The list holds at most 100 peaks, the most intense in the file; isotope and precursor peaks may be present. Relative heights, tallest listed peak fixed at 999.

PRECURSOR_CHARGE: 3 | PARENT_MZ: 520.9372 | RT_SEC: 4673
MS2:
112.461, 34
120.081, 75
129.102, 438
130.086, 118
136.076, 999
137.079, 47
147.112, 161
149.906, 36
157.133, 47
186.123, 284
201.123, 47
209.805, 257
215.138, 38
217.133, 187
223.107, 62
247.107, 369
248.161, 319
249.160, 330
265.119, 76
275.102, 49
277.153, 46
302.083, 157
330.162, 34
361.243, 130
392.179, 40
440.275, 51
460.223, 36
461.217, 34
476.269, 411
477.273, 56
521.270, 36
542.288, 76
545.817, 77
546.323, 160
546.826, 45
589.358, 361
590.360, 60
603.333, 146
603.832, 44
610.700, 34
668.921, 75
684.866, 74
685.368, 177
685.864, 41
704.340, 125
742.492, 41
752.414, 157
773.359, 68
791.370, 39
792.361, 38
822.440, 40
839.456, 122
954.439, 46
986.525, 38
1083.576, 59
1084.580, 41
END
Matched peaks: 136.076 [immonium Y], 129.102 [y1-H2O], 476.269 [y4], 589.358 [y5], 249.160 [internal-YI-CO], 248.161 [y2], 186.123 [internal-GK], 147.112 [y1], 752.414 [y6], 361.243 [y3], 704.340 [b6-H2O], 839.456 [y7], 130.086 [y1-NH3], 265.119 [a2], 542.288 [y9++], 120.081 [immonium F], 590.360 [y5 M+1], 1083.576 [y9], 477.273 [y4 M+1], 275.102 [b2-H2O], 137.079 [immonium Y M+1], 954.439 [b8-H2O], 277.153 [internal-YI], 1084.580 [y9 M+1], 822.440 [y7-NH3], 392.179 [internal-YID], 791.370 [b7-H2O], 215.138 [internal-IT], 792.361 [b7-NH3], 986.525 [y8], 460.223 [b4-H2O]
Peptide: EYGKPFSYIDITK (confidence 0.99)
Elemental formula: C74H109N15O22
Theoretical neutral mass: 1559.7872 Da
Precursor error: +1.7 ppm
Explained intensity: 68%
Bonds covered: 9 of 12
Neutral mass: 1559.790 Da
Order not fixed by the main ion series: E1-K4

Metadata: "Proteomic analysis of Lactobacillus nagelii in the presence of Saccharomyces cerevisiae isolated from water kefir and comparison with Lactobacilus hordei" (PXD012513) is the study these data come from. Recorded for this sample: organism: Liquorilactobacillus hordei; strain: TMW 1.1822; material: whole culture cells; treatment: none (single culture); time: 10 hour; medium: water kefir medium. Proteolysis: trypsin. Fragmentation: HCD; instrument: Q Exactive HF.